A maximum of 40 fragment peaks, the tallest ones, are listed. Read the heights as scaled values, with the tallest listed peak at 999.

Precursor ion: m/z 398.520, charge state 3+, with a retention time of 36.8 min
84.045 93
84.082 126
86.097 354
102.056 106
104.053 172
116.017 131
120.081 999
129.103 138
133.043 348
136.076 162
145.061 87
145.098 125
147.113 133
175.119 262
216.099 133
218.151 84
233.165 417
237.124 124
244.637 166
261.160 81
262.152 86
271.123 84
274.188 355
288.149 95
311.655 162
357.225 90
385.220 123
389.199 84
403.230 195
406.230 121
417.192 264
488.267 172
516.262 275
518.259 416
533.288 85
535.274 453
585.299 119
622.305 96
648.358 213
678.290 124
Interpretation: MREVC(cam)DEVR (prob. 0.99)
PTMs: carbamidomethylation on C5 | Theoretical neutral mass: 1192.5329 Da | Explained intensity: 40% | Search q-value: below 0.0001 | Protein: Serine hydroxymethyltransferase, mitochondrial (Shmt2, Q9CZN7) | Residues: 237-245 | Stretches of unproven order: M1-R2
Peak annotations:
| m/z | ion |
|---|---|
| 84.045 | E-H2O immonium |
| 102.056 | E immonium |
| 104.053 | M immonium |
| 133.043 | C(cam) immonium |
| 175.119 | y1 |
| 271.123 | b2-NH3 |
| 274.188 | y2 |
| 288.149 | b2 |
| 385.220 | y3-H2O |
| 389.199 | a3 |
| 403.230 | y3 |
| 417.192 | b3 |
| 488.267 | a4 |
| 516.262 | b4 |
| 518.259 | y4 |
| 678.290 | y5 |

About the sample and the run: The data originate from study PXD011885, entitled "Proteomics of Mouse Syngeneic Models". Taxonomy: Mus musculus. Sample details: strain: F9; tumor type: teratocarcinoma; extract: membrane-enriched fraction. Protease: trypsin. The instrument in this experiment was Q Exactive; ions were fragmented by HCD.